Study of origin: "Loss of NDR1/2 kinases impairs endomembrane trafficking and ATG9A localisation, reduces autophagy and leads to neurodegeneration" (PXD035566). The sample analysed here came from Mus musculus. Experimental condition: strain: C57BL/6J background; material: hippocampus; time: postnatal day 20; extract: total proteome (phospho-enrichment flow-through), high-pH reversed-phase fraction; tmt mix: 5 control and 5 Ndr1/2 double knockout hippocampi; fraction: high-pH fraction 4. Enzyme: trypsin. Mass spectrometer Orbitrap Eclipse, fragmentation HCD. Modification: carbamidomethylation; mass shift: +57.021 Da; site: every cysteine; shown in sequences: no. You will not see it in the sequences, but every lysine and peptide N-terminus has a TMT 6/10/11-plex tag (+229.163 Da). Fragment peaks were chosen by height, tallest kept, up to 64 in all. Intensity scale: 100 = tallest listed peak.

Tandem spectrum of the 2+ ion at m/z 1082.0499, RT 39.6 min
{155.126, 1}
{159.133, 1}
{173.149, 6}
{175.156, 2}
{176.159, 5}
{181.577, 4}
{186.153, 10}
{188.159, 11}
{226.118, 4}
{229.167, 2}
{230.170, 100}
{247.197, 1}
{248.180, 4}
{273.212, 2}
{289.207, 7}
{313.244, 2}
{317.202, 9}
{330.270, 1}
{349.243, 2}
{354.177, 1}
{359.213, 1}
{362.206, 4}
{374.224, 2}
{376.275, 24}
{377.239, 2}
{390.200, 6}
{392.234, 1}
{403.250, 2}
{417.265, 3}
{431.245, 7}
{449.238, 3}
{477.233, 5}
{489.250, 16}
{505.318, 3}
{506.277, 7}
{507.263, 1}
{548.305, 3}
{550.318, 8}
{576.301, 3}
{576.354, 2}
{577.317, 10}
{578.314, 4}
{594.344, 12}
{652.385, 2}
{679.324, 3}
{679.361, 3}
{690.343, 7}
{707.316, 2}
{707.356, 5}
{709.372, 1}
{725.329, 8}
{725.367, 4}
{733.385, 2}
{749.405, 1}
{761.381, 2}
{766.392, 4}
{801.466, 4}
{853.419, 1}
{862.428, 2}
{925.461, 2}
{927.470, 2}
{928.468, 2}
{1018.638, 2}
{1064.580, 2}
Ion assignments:
  376.275 y1 +K
  505.318 y2 +E
  576.354 y3 +A
  801.466 y5 +PQ
  390.200 b1 +C
  477.233 b2 +S
  576.301 b3 +V
  690.343 b4 +N
  761.381 b5 +A
  862.428 b6 +T
  362.206 a1
  449.238 a2
  548.305 a3
  733.385 a5
  230.170 intact tag
Proposed peptide: CSVNATPQQM[+15.9949]PQAEK - 99%
Molecular formula: C84[13C]8H153N23[15N]2O30S2
Precursor error: -0.6 ppm
Backbone bonds with an ion: 10 of 14
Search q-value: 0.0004
Source protein: Presequence protease, mitochondrial (Pitrm1, Q8K411)
Position in protein: 780-794
Measured neutral mass: 2162.085 Da